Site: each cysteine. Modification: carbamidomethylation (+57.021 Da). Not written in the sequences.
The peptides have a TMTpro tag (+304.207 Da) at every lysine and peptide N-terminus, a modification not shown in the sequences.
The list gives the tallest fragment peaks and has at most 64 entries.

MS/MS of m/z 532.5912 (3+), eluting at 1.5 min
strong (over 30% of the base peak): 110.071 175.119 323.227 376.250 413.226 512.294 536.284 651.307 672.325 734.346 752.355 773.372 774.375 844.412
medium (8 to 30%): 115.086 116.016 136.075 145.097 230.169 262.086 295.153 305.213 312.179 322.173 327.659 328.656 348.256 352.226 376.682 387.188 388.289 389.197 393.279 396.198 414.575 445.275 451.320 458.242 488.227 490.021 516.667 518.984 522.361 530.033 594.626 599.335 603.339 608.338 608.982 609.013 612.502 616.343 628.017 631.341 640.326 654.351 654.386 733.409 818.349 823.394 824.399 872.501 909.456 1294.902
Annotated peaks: 110.071 [imm. H]; 376.250 [b1]; 651.307 [b3]; 672.325 [y5]; 175.119 [y1]; 413.226 [y3]; 773.372 [y6]; 536.284 [b2]; 512.294 [y4]; 734.346 [b4-H2O]; 844.412 [y7]; 752.355 [b4]; 305.213 [cleaved tag]; 312.179 [y2]; 262.086 [internal TC]; 823.394 [b5]; 387.188 [y6 2+]; 295.153 [y2-NH3]; 348.256 [a1]; 327.659 [y5-H2O 2+]; 396.198 [y3-NH3]
ID: ACDTATCVTHR (99%)
Elemental formula: C57[13C]7H107N19[15N]2O22S2 | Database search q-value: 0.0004 | Source protein: Calcitonin gene-related peptide 1 (CALCA, P06881) | Location: 83-93 | Protein's organism: Homo sapiens

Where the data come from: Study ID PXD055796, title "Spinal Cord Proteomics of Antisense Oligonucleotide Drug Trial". The sample analysed here came from Homo sapiens. Conditions of this sample: run type: fraction series; material: spinal cord tissue; extract: high-pH reversed-phase peptide fraction; fraction: 49. For digestion, trypsin was used. The instrument was Orbitrap Astral, and the fragmentation method was HCD.